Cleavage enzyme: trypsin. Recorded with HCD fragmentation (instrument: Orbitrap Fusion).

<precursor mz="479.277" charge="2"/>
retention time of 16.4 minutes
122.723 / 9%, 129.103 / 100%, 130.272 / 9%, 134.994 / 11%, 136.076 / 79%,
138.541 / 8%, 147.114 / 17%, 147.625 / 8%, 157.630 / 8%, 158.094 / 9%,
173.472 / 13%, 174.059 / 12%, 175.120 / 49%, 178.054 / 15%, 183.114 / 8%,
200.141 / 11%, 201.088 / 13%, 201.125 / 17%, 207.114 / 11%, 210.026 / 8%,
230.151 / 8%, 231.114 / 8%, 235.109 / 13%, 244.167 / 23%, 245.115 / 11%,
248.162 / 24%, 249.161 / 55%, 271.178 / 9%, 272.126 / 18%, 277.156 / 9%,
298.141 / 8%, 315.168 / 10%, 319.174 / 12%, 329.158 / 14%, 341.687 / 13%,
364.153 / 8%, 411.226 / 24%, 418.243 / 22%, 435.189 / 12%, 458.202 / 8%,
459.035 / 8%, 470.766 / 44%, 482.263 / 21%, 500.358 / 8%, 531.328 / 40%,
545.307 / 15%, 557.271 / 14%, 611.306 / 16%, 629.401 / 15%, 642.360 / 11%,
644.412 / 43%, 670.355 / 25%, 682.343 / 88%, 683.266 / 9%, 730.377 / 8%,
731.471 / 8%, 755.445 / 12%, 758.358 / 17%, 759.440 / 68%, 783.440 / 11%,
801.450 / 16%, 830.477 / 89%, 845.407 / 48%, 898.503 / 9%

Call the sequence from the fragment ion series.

The neutral mass is 956.539 Da for the 2+ precursor at m/z 479.277.

y ladder, read from the C-terminal end, beginning with water plus a proton (19.018):
y1 175.120: +156.102 = R
y(n) 500.358: +325.238 = a gap (residues unknown)
y(n) 629.401: +129.043 = E
y(n) 801.450: +172.049 = a gap that fits D + G (order open)
Beyond the last y ion, up to the whole peptide (MH+): 156.10 = R

b ladder as read from the N-terminus, with a proton (1.007) as the base:
b(n) 329.158: +328.151 = a gap (residues unknown)
b(n) 458.202: +129.044 = E
b(n) 557.271: +99.069 = V
b(n) 670.355: +113.084 = L/I
b(n) 783.440: +113.085 = L/I
Delta (MH+ - H2O - last b): 156.10 = R

These singly charged ions give only part of the sequence: R[172.049 Da]EVLLR. Leu and Ile weigh the same, so both are written L.

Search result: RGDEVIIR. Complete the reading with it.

GD weighs 172.048, for the gap of 172.049.
Total: 956.540 Da calculated, 956.539 Da from the precursor.

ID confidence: 99%
Annotated peaks: y1 175.120; y4 500.358; y5 629.401; y7 801.450; b3 329.158; b4 458.202; b5 557.271; b6 670.355; b7 783.440; y1-NH3 158.094; y2-NH3 271.178; a6 642.360; a7 755.445; parent-NH3^2 470.766
Further peaks fit a co-eluting peptide: IYAEAYTK (2+), giving y1 147.114; y2 248.162; b2 277.156; y3 411.226; y4 482.263; y5 611.306; y6 682.343; y7 845.407